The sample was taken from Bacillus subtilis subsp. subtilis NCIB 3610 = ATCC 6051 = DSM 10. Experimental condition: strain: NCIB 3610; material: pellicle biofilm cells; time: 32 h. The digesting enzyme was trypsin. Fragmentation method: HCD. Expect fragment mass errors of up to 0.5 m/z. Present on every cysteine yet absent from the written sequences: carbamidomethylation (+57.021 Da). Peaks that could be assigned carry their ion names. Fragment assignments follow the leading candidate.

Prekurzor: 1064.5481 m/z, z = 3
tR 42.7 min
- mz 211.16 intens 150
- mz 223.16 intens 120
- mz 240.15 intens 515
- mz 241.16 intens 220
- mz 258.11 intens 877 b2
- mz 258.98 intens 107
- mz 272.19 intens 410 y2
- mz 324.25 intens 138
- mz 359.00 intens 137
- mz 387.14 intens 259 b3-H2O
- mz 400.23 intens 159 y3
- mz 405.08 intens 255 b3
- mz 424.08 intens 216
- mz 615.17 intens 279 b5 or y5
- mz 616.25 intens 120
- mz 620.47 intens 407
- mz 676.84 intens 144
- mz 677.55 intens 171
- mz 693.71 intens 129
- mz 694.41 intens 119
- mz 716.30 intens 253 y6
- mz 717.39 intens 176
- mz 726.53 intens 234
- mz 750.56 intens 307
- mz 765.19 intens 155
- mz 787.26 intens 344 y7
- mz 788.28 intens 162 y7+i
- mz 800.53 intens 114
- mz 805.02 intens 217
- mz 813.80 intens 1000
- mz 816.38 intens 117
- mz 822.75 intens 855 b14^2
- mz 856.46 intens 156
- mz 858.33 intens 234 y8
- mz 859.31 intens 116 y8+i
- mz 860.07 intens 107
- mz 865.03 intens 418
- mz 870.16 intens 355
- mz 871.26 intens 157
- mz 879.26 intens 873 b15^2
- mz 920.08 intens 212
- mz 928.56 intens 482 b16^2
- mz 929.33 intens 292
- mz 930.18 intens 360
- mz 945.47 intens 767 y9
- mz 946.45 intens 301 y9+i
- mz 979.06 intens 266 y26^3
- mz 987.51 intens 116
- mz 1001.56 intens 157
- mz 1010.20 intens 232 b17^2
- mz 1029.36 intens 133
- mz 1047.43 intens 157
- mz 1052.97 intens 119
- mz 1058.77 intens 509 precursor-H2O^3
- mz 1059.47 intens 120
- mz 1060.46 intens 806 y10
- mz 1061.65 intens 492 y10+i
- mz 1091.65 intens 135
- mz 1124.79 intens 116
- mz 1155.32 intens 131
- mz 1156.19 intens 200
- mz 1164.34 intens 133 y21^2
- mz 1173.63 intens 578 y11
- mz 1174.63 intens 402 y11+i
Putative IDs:
1. EQFPILHQQVNGHDLVYLDSAATSQKPR, secure, 99%
Theoretical neutral mass: 3190.6160 Da; Precursor error: +2.0 ppm; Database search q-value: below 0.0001; From protein: Cysteine desulfurase SufS (sufS, O32164); Species: Bacillus subtilis; Neutral mass: 3190.622 Da; Order not fixed by the main ion series: E1-Q2, P4-H7, Q8-D14, T23-Q25, P27-R28